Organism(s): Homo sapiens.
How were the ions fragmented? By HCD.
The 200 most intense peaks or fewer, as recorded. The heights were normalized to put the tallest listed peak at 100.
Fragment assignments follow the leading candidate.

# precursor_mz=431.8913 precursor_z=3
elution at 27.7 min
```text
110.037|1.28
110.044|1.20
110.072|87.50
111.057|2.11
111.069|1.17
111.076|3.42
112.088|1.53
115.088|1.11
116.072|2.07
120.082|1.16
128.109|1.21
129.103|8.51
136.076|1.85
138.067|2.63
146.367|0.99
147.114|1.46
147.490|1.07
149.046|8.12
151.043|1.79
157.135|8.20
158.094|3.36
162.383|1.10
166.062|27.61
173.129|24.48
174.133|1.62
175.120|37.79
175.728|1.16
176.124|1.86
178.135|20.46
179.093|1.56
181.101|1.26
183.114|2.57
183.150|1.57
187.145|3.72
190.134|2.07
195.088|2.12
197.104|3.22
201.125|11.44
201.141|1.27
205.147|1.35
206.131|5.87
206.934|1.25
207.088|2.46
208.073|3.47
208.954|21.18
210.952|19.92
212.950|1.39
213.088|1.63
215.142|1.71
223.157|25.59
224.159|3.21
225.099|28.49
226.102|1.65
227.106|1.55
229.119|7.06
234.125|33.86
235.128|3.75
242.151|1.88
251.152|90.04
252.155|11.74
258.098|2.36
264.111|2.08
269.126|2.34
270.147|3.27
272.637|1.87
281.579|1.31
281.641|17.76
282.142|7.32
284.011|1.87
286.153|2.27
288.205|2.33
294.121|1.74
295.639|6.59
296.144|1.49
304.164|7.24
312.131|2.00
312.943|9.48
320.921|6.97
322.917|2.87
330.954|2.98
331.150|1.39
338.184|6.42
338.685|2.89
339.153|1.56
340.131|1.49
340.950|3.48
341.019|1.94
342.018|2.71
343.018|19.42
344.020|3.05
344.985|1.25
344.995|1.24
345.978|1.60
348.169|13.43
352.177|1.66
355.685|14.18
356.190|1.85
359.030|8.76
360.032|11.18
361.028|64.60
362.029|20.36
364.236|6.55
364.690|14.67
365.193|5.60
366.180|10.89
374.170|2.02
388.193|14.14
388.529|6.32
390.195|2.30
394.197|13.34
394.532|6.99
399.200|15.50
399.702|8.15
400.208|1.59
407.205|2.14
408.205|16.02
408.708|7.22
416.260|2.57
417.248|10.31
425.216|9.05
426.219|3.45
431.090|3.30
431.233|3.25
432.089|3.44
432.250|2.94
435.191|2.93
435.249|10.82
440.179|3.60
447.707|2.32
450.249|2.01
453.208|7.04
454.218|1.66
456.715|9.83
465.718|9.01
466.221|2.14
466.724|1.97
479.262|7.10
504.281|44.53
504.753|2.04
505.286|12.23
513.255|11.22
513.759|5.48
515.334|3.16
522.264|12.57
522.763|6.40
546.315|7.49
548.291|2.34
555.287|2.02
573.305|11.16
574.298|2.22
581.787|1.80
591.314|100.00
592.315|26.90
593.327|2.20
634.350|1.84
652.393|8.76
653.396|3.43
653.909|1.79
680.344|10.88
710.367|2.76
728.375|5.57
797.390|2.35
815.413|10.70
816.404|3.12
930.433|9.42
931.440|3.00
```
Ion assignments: y_1 +R = 175.120; y_2 +E = 304.164; y_3 +L = 417.248; y_4 +S = 504.281; y_5 +S = 591.314; y_6 +H = 728.375; y_6^2+ = 364.690; y_7 +S = 815.413; y_7^2+ = 408.205; y_8 +D = 930.433; y_8^2+ = 465.718; y_9^2+ +L = 522.264; y_10^3+ +H = 394.197; b_2 +LH = 251.152; b_3 +L = 364.236; b_4 +D = 479.262; b_6^2+ +SH = 352.177; y_1-NH3 = 158.094; y_2-H2O = 286.153; y_5-H2O = 573.305; y_6-H2O = 710.367; y_6-H2O^2+ = 355.685; y_7-H2O = 797.390; y_7-H2O^2+ = 399.200; y_8-H2O^2+ = 456.715; y_9-H2O^2+ = 513.255; y_10-H2O^2+ = 581.787; b_5-H2O = 548.291; a_2 = 223.157; int. SL-CO = 173.129; int. SL-H2O = 183.114; int. SH-CO = 197.104; int. SL = 201.125; int. SH-H2O = 207.088; int. SH = 225.099; int. LD = 229.119; int. SHS-H2O = 294.121; int. SHS = 312.131; int. HLD = 366.180; int. HSSL = 425.216; imm(H) = 110.072; imm(R-NH3) = 112.088; imm(H) isotope = 111.076; int. SL-CO isotope = 174.133; y_1 isotope = 176.124; a_2 isotope = 224.159; int. SH isotope = 226.102; b_2 isotope = 252.155; y_6-H2O^2+ isotope = 356.190; y_6^2+ isotope = 365.193; y_10^3+ isotope = 394.532; y_7-H2O^2+ isotope = 399.702; y_7-H2O^2+ 2nd isotope = 400.208; y_7^2+ isotope = 408.708; int. HSSL isotope = 426.219; y_8^2+ isotope = 466.221; y_8^2+ 2nd isotope = 466.724; y_4 isotope = 505.286; y_9-H2O^2+ isotope = 513.759; y_9^2+ isotope = 522.763; y_5 isotope = 592.315; y_8 isotope = 931.440
Candidates:
  LHLDSHSSLER	99%
Modified residues: none
Formula: C54H88N18O19
Theoretical neutral mass: 1292.6473 Da
Error: +3.7 ppm
Intensity explained: 59%
Cleavages seen: 10 of 10
Protein: Uncharacterized protein C10orf55 (C10orf55, Q5SWW7)
Organism: Homo sapiens
Precursor neutral mass: 1292.652 Da